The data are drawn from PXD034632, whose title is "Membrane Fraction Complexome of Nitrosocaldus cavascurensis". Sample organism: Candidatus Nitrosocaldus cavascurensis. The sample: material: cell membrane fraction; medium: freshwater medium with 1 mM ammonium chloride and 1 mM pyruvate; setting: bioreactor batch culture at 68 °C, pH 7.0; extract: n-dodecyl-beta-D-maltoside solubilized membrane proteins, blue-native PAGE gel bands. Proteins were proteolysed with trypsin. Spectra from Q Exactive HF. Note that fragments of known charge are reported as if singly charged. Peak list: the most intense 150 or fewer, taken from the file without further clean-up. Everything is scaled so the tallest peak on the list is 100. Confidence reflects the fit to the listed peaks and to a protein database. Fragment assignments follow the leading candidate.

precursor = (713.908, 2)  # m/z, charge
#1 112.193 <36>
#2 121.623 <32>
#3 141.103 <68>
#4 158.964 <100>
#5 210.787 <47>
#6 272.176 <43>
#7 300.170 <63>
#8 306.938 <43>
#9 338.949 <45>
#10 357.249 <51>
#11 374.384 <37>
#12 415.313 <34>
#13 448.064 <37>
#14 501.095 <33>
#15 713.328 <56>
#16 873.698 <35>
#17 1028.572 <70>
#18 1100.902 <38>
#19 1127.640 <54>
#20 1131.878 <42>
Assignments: {"357.249": "y3 +PIK", "1028.572": "y9", "1127.640": "y10 +V", "300.170": "b2 +IW", "272.176": "a2"}
Hits:
#1 IWVAENFPLPIK: 0.90
Modifications: none | Formula: C71H107N15O16 | Monoisotopic mass: 1425.8020 Da | Matched intensity: 29% | Bond coverage: 3 of 11 | Organism: Candidatus Nitrosocaldus | Neutral mass: 1425.801 Da